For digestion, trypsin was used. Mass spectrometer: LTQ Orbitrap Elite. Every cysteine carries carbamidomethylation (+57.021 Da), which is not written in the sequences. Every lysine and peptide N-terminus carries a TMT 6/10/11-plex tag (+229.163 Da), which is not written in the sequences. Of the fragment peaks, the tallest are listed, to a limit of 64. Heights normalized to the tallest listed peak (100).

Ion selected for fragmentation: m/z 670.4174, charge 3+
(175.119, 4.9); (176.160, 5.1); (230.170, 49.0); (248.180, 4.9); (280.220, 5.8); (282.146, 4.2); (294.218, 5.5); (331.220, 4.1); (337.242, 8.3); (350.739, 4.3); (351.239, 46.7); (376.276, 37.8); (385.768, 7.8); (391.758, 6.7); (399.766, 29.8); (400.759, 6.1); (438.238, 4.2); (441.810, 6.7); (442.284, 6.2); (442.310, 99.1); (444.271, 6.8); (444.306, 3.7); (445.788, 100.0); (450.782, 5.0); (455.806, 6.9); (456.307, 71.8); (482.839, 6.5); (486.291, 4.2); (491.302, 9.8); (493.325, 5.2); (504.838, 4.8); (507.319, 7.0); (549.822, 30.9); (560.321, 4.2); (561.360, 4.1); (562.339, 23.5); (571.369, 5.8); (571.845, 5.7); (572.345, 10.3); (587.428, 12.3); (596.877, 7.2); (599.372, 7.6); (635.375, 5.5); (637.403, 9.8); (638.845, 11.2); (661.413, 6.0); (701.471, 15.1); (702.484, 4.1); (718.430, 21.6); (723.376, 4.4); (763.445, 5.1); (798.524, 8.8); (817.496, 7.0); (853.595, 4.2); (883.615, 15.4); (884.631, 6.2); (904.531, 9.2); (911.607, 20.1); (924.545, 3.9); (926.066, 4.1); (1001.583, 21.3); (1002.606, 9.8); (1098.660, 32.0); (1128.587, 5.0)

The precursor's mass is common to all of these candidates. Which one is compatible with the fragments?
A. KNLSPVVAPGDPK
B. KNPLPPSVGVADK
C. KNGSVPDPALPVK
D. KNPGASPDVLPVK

KNPLPPSVGVADK, choice B. Matching b and y ions: 6 for A, 19 for B, 6 for C and 9 for D.

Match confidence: 99%
Ions assigned:
b4++: 456.307
intact tag: 230.170
b2++: 351.239
y1: 376.276
y9++: 549.822
b3++: 399.766
y3: 562.339
y5: 718.430
y8: 1001.583
b4: 911.607
a4: 883.615
b2: 701.471
b1: 587.428
y2: 491.302
b8-H2O++: 637.403
y7: 904.531
b3: 798.524
b7++: 596.877
y6: 817.496
y4: 661.413
b1++: 294.218
b5++: 504.838
int PPS: 282.146
int PPSVG: 438.238